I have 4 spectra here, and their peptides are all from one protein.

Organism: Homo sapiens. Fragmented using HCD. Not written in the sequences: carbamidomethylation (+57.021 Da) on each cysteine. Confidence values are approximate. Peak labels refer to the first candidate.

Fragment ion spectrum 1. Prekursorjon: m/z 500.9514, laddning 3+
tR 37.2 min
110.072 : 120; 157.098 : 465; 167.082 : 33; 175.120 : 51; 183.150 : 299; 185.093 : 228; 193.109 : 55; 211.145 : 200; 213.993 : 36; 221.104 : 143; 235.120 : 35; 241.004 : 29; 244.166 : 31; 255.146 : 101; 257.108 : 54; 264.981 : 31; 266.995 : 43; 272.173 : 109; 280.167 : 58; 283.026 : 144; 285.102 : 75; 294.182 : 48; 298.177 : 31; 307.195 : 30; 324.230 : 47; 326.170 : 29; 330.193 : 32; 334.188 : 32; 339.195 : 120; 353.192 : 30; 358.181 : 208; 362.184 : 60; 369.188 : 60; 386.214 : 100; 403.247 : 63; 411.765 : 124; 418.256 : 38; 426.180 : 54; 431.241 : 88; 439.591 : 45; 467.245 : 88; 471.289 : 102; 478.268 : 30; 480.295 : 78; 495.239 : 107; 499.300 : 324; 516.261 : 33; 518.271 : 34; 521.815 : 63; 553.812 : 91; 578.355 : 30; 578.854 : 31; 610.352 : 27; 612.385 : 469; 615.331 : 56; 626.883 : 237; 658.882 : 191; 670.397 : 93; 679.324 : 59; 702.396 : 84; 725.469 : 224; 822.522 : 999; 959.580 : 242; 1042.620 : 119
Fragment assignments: 175.12 y(1), 272.17 y(2), 386.21 y(3), 499.30 y(4), 612.39 y(5), 725.47 y(6), 822.52 y(7), 411.77 y(7)++, 959.58 y(8), 480.30 y(8)++, 553.81 y(9)++, 610.35 y(10)++, 658.88 y(11)++, 439.59 y(11)+++, 702.40 y(12)++, 185.09 b(2), 679.32 b(6), 255.15 y(2)-NH3, 369.19 y(3)-NH3, 403.25 y(7)-NH3++, 1042.62 y(9)-CH4SO, 521.82 y(9)-CH4SO++, 578.36 y(10)-CH4SO++, 626.88 y(11)-CH4SO++, 670.40 y(12)-CH4SO++, 167.08 b(2)-H2O, 478.27 b(5)-CH4SO, 615.33 b(6)-CH4SO, 157.10 a(2), 183.15 internal PI-CO, 211.15 internal PI, 235.12 internal HP, 257.11 internal M[Oxidation]H-CO, 280.17 internal SPI-H2O, 285.10 internal M[Oxidation]H, 298.18 internal SPI, 324.23 internal PLI, 358.18 internal PIM[Oxidation], 495.24 internal PIM[Oxidation]H, 110.07 Imm-H, 578.85 y(10)-CH4SO++ iso1
Candidate peptides:
- PSPIM[Oxidation]HPLILNPR (prob. 99%)

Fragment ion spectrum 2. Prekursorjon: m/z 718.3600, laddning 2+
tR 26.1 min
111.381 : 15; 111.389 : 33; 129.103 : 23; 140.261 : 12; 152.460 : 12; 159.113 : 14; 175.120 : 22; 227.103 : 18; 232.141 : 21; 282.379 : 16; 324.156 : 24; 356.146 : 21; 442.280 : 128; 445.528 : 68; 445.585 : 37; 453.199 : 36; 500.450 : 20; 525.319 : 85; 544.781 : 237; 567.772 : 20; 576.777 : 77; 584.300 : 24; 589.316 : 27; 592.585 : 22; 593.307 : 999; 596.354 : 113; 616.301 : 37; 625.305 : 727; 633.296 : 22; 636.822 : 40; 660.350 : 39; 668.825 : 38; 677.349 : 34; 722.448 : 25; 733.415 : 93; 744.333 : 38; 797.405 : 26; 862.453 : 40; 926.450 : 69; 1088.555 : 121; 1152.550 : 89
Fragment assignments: 175.12 y(1), 232.14 y(2), 442.28 y(4), 589.32 y(5), 660.35 y(6), 797.41 y(7), 926.45 y(8), 1152.55 y(10), 576.78 y(10)++, 625.31 y(11)++, 668.83 y(12)++, 525.32 y(5)-CH4SO, 596.35 y(6)-CH4SO, 733.42 y(7)-CH4SO, 862.45 y(8)-CH4SO, 1088.56 y(10)-CH4SO, 544.78 y(10)-CH4SO++, 567.77 y(10)-H2O++, 593.31 y(11)-CH4SO++, 616.30 y(11)-H2O++, 636.82 y(12)-CH4SO++, 159.11 a(2), 324.16 internal PPE, 356.15 internal PEE, 453.20 internal PPEE
Candidate peptides:
- VSPPEEHAM[Oxidation]PIGR (prob. 90%)

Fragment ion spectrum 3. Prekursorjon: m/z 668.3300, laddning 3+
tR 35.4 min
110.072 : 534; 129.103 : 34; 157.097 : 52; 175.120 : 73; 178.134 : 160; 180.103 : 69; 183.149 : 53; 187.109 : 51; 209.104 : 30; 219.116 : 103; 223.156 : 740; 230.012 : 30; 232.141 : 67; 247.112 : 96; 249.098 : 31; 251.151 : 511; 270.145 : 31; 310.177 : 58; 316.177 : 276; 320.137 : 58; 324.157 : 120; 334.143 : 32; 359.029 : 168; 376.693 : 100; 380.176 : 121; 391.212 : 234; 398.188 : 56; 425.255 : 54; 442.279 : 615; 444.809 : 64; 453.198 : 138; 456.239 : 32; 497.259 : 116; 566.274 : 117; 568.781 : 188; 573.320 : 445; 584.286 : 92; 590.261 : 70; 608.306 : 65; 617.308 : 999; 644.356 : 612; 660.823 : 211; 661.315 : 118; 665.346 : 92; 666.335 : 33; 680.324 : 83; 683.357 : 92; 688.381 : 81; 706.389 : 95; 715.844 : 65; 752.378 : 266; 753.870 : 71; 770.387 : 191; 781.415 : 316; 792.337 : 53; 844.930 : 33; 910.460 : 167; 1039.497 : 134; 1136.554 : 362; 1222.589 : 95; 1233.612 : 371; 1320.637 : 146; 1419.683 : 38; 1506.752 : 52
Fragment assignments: 175.12 y(1), 232.14 y(2), 442.28 y(4), 573.32 y(5), 644.36 y(6), 781.42 y(7), 391.21 y(7)++, 910.46 y(8), 1039.50 y(9), 1136.55 y(10), 568.78 y(10)++, 1233.61 y(11), 617.31 y(11)++, 1320.64 y(12), 660.82 y(12)++, 1506.75 y(14), 753.87 y(14)++, 251.15 b(2), 398.19 b(3), 497.26 b(4), 584.29 b(5), 683.36 b(6), 770.39 b(7), 1222.59 b(11), 680.32 b(12)++, 715.84 b(13)++, 425.26 y(4)-NH3, 608.31 y(11)-H2O++, 380.18 b(3)-H2O, 566.27 b(5)-H2O, 665.35 b(6)-H2O, 706.39 b(7)-CH4SO, 752.38 b(7)-H2O, 376.69 b(7)-H2O++, 223.16 a(2), 187.11 internal VS, 209.10 internal HA, 219.12 internal M[Oxidation]V-CO, 247.11 internal M[Oxidation]V, 324.16 internal PPE, 334.14 internal M[Oxidation]VS, 453.20 internal PPEE, 590.26 internal PPEEH, 110.07 Imm-H
Candidate peptides:
- HIM[Oxidation]VSVSPPEEHAMPIGR (prob. 90%)

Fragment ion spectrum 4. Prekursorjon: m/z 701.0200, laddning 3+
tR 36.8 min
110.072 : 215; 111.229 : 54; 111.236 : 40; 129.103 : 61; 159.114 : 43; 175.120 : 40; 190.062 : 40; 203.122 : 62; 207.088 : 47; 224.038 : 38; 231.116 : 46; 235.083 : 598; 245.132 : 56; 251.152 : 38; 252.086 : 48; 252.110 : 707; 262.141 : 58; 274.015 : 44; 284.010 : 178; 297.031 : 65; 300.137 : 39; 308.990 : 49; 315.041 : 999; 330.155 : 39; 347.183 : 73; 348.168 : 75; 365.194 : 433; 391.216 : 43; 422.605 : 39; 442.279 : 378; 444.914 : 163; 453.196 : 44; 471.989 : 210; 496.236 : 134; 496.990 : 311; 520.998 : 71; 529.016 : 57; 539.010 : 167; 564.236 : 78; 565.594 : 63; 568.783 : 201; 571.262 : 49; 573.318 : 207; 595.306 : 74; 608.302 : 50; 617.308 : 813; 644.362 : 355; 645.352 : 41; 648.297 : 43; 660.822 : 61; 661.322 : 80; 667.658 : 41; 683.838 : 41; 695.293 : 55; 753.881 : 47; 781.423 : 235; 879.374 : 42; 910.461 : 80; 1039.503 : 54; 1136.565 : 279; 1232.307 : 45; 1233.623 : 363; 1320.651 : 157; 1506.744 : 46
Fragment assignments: 175.12 y(1), 442.28 y(4), 573.32 y(5), 644.36 y(6), 781.42 y(7), 391.22 y(7)++, 910.46 y(8), 1039.50 y(9), 1136.57 y(10), 568.78 y(10)++, 1233.62 y(11), 617.31 y(11)++, 1506.74 y(14), 753.88 y(14)++, 252.11 b(2), 365.19 b(3), 496.24 b(4), 595.31 b(5), 1320.65 b(12), 660.82 b(12)++, 608.30 y(11)-H2O++, 235.08 b(2)-NH3, 347.18 b(3)-H2O, 348.17 b(3)-NH3, 203.12 internal MV-CO, 231.12 internal MV, 245.13 internal IM, 251.15 internal HI, 300.14 internal AMP, 110.07 Imm-H, 661.32 b(12)++ iso1
Candidate peptides:
- NHIMVSVSPPEEHAMPIGR (prob. 99%)

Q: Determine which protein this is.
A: Transcription factor ETV6 (ETV6, P41212).

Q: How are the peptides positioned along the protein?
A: PSPIMHPLILNPR (270-282), NHIMVSVSPPEEHAMPIGR (316-334), HIMVSVSPPEEHAMPIGR (317-334), VSPPEEHAMPIGR (322-334).

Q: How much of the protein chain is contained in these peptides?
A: Residues covered: 32; residues in the protein: 452; coverage: 7%.